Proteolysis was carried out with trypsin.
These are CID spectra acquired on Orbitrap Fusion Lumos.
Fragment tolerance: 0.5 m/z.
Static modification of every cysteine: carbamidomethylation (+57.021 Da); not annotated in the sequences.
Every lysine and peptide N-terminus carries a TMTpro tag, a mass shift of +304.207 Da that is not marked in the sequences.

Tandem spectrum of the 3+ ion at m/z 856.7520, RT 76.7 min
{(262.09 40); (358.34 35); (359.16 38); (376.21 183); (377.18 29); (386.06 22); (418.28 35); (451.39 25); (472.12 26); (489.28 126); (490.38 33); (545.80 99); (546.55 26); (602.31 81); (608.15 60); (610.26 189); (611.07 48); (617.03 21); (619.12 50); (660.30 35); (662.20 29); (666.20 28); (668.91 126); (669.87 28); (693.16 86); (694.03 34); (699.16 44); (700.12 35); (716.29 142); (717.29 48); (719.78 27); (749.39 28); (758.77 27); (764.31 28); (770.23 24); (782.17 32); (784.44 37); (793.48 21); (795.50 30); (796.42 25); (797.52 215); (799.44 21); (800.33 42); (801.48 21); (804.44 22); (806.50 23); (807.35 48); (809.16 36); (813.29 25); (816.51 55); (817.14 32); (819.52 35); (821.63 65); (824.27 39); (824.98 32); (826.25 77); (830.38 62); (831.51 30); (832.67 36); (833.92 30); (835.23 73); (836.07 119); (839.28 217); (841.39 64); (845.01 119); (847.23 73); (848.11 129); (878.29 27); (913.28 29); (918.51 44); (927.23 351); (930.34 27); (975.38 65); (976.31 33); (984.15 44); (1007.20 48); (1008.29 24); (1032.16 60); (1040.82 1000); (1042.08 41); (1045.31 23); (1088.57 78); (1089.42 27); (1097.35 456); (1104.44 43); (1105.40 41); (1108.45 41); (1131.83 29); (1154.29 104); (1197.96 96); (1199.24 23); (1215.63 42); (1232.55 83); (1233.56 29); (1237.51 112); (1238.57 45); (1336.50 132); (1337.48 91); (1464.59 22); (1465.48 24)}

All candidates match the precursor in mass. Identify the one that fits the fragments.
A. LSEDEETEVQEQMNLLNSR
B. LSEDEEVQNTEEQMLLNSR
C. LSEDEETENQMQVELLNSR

Candidate A, LSEDEETEVQEQMNLLNSR.

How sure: 99%
Ion assignments: {"262.09": "y2 +SR", "376.21": "y3 +N", "489.28": "y4 +L", "602.31": "y5 +L", "716.29": "y6 +N", "1104.44": "y9 +EQM", "1232.55": "y10 +Q", "418.28": "b1 +L", "749.39": "b4 +SED", "878.29": "b5 +E", "1108.45": "b7 +ET", "1237.51": "b8 +E", "1336.50": "b9 +V", "668.91": "b9^2+", "1464.59": "b10 +Q", "797.52": "b11^2+ +E", "927.23": "b13^2+ +QM", "1040.82": "b15^2+ +NL", "1097.35": "b16^2+ +L", "1154.29": "b17^2+ +N", "1197.96": "b18^2+ +S", "377.18": "y3 isotope", "490.38": "y4 isotope", "717.29": "y6 isotope", "1233.56": "y10 isotope", "1238.57": "b8 isotope", "1337.48": "b9 isotope", "1465.48": "b10 isotope"}